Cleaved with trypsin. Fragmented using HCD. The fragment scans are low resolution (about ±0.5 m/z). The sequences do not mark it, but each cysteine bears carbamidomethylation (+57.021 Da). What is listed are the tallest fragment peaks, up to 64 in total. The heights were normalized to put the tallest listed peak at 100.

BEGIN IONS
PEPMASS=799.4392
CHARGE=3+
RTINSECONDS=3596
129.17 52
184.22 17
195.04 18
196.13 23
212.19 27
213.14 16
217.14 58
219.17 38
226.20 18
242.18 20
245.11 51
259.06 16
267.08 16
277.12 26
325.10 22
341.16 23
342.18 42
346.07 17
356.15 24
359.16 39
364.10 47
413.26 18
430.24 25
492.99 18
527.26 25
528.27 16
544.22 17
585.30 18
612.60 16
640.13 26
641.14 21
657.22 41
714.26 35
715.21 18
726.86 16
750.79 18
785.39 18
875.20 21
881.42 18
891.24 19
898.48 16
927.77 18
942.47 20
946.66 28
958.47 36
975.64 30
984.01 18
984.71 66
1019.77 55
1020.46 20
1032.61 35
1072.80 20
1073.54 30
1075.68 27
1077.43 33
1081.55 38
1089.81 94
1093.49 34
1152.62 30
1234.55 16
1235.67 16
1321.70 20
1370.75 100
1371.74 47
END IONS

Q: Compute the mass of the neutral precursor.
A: 2395.296 Da, obtained as 3 × (m/z − 1.00728).

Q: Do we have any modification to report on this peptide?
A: No modification to report.

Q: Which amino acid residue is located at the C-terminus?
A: S = serine.

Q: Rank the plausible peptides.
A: NPFANIQLKPTVTNDRSAPLLS (firm, 99%)

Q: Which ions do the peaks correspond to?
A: y2 at 219.17 | y10 at 1073.54 | y13 at 1370.75 | y18++ at 984.01 | y19++ at 1019.77 | y20++ at 1093.49 | b2 at 212.19 | b3 at 359.16 | b4 at 430.24 | b5 at 544.22 | b7 at 785.39 | b8 at 898.48 | b18++ at 984.71 | b20++ at 1089.81 | b20+++ at 726.86 | b2-NH3 at 195.04 | b3-H2O at 341.16 | b3-NH3 at 342.18 | b4-NH3 at 413.26 | b5-NH3 at 527.26 | b8-NH3 at 881.42 | y13 M+1 at 1371.74

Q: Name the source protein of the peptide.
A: BAR/IMD domain-containing adapter protein 2 (A0A480HME1), residues 543 to 564 (shared; other genes: 2).